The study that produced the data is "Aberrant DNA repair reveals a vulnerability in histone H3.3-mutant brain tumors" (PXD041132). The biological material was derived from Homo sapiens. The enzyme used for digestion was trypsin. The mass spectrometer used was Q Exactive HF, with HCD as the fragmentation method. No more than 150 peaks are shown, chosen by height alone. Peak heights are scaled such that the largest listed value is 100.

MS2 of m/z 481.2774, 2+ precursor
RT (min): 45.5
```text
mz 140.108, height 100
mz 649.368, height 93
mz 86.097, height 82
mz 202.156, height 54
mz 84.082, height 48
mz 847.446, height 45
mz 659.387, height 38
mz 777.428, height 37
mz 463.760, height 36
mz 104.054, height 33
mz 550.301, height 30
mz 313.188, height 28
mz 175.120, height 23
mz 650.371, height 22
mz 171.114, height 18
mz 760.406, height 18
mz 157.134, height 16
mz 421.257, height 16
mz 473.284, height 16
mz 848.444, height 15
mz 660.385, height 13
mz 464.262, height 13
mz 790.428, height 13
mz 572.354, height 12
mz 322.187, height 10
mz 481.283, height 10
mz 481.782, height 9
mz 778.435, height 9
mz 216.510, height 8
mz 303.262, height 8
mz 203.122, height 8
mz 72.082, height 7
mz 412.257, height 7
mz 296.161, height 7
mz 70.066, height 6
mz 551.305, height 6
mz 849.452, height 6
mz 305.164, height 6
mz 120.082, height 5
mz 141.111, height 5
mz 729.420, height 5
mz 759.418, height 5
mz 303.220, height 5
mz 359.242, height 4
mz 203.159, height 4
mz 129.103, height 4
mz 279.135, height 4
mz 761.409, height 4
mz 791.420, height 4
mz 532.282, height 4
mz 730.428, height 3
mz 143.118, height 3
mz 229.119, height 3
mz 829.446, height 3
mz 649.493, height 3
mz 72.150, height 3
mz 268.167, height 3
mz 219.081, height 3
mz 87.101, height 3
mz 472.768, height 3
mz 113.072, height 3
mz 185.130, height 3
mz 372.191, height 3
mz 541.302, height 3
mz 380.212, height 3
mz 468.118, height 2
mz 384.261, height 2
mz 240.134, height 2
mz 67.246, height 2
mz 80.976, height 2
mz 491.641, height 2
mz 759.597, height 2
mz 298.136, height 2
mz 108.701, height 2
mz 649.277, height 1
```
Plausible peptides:
1. K[+56.0262]QVEVFR | 0.85
2. [+56.0262]-KQVEVFR | 0.05
Formula: C44H72N12O12
Calculated mass: 960.5393 Da
Backbone bonds with an ion: 6 of 6
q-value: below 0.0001
Labelled peaks (top candidate):
72.082	imm(V)
120.082	imm(F)
157.134	a1
175.120	y1
296.161	b2-NH3
305.164	y2-NH3
313.188	b2
322.187	y2
380.212	y6-H2O 2+
384.261	a3
412.257	b3
421.257	y3
472.768	p-NH3 2+
541.302	b4
550.301	y4
551.305	y4 iso1
649.368	y5
650.371	y5 iso1
759.418	y6-H2O
760.406	y6-NH3
761.409	y6-NH3 iso1
777.428	y6
778.435	y6 iso1